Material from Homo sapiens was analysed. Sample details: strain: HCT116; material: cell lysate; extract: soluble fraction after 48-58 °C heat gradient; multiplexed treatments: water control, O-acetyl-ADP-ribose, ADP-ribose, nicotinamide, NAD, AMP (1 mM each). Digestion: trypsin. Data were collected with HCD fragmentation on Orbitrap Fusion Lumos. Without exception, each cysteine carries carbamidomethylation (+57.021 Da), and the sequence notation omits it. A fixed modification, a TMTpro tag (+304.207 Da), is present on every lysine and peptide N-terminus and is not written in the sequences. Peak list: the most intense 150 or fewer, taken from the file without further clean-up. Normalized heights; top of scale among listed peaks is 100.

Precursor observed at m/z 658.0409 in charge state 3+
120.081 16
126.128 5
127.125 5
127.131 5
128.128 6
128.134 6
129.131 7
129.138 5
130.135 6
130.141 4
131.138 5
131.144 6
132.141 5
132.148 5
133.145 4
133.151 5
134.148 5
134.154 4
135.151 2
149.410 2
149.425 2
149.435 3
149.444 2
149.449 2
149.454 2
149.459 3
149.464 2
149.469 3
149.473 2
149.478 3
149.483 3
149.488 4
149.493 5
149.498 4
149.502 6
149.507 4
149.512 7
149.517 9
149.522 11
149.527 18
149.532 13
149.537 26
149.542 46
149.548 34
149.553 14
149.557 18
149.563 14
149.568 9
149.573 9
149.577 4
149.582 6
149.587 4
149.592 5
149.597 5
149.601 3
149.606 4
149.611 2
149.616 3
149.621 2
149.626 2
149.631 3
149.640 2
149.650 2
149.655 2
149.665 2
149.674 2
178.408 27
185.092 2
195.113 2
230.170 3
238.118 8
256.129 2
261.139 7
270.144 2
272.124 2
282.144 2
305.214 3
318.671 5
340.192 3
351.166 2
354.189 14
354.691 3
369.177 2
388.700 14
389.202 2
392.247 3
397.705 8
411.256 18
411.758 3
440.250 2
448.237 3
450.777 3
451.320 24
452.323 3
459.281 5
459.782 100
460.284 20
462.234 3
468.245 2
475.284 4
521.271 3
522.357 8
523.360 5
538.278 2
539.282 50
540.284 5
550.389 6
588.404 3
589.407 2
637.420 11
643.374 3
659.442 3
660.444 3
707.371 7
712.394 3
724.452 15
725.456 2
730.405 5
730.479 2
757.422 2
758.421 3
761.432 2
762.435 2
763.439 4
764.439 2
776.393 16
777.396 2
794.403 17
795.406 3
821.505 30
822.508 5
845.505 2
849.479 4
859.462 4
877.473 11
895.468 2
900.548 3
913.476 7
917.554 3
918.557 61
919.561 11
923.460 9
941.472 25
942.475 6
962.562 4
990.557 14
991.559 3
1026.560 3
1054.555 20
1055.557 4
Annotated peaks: y1+ at 451.320, y2+ at 550.389, y3+ at 637.420, y4+ at 724.452, y5+ at 821.505, y5++ at 411.256, y6+ at 918.557, y6++ at 459.782, b1+ at 392.247, b2+ at 539.282, b4+ at 707.371, b5+ at 794.403, b6+ at 941.472, b7+ at 1054.555, y6-H2O+ at 900.548, y6-H2O++ at 450.777, b2-CH4SO+ at 475.284, b2-H2O+ at 521.271, b4-CH4SO+ at 643.374, b5-CH4SO+ at 730.405, b5-H2O+ at 776.393, b6-CH4SO+ at 877.473, b6-H2O+ at 923.460, b7-CH4SO+ at 990.557, a6+ at 913.476, a7+ at 1026.560, int PS at 185.092, int PP at 195.113, int PAS-H2O at 238.118, int PAS at 256.129, int PSS at 272.124, int PPS at 282.144, int PPSS at 369.177, int PPSSV at 468.245, F immonium at 120.081, intact tag at 305.214, reporter ion at 126.128, reporter ion at 127.125, reporter ion at 127.131, reporter ion at 128.128, reporter ion at 128.134, reporter ion at 129.131, reporter ion at 129.138, reporter ion at 130.135, reporter ion at 130.141, reporter ion at 131.138, reporter ion at 131.144, reporter ion at 132.141, reporter ion at 132.148, reporter ion at 133.145, reporter ion at 133.151, reporter ion at 134.148, reporter ion at 134.154, reporter ion at 135.151, y5++ isotope at 411.758, y1+ isotope at 452.323, y6++ isotope at 460.284, b2+ isotope at 540.284, y4+ isotope at 725.456, b5-H2O+ isotope at 777.396, b5+ isotope at 795.406, y5+ isotope at 822.508, y6+ isotope at 919.561, b6+ isotope at 942.475, b7-CH4SO+ isotope at 991.559, b7+ isotope at 1055.557
Putative IDs:
- SM[Oxidation]PASFLPPSSVK | 99%
Mods: oxidation on M2
Molecular formula: C77[13C]14H148N16[15N]4O25S
Calculated mass: 1971.0996 Da
Precursor error: +0.6 ppm
Explained intensity: 57%
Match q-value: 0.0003
Source protein: Squalene monooxygenase (SQLE, Q14534)
Position in protein: 387-399
Species: Homo sapiens